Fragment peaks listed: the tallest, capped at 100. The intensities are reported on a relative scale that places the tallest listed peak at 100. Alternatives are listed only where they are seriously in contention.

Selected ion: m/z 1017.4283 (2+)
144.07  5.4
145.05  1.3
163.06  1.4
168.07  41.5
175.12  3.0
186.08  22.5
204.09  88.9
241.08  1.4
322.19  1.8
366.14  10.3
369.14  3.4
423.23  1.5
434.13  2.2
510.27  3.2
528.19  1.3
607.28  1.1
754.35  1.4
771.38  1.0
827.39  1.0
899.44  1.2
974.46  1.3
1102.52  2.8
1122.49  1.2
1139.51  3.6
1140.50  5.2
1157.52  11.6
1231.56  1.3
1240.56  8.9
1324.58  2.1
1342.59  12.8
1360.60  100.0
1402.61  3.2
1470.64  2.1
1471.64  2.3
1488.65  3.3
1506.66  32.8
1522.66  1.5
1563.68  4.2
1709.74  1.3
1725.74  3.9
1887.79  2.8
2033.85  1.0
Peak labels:
175.12,y1 +R
322.19,y2 +F
423.23,y3 +T
510.27,y4 +S
771.38,y6 +FN
899.44,y7 +Q
607.28,y5-NH3
754.35,y6-NH3
241.08,b2-H2O
369.14,b3-H2O
144.07,HexNAc fragment
168.07,HexNAc-2H2O
186.08,HexNAc-H2O
204.09,HexNAc
366.14,HexHexNAc
528.19,Hex2HexNAc
1157.52,Y0
1360.60,Y1
1506.66,Y1+Fuc
1563.68,Y2
1709.74,Y2+Fuc
1725.74,Y3
1887.79,Y4
2033.85,precursor
Peptide: EEQFN[Glycan:HexNAc2Hex2Fuc1]STFR [0.90]
Modifications: an N-glycan of composition HexNAc2Hex2Fuc1 on N5 | Chemical formula: C84H128N16O42 | Calculated monoisotopic mass: 2032.8372 Da | Error: +2.4 ppm | Intensity explained: 86% | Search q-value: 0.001 | Protein's organism: Homo sapiens | Precursor neutral mass: 2032.842 Da | Order taken from the database: F4-N5

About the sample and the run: The material is from Homo sapiens. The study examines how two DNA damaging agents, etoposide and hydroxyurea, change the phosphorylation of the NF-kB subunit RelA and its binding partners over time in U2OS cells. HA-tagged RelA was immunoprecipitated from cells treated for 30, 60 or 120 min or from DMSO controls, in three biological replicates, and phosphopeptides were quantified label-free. Recorded for this sample: strain: U2OS expressing HA-RelA; material: HA-RelA immunoprecipitate from cell lysate; genotype: stable HA-RelA expression; extract: TiO2 phosphopeptide enrichment; medium: DMEM with 10% fetal bovine serum. Protein digestion was performed with trypsin. The spectra come from Q Exactive HF, and fragmentation was by CID.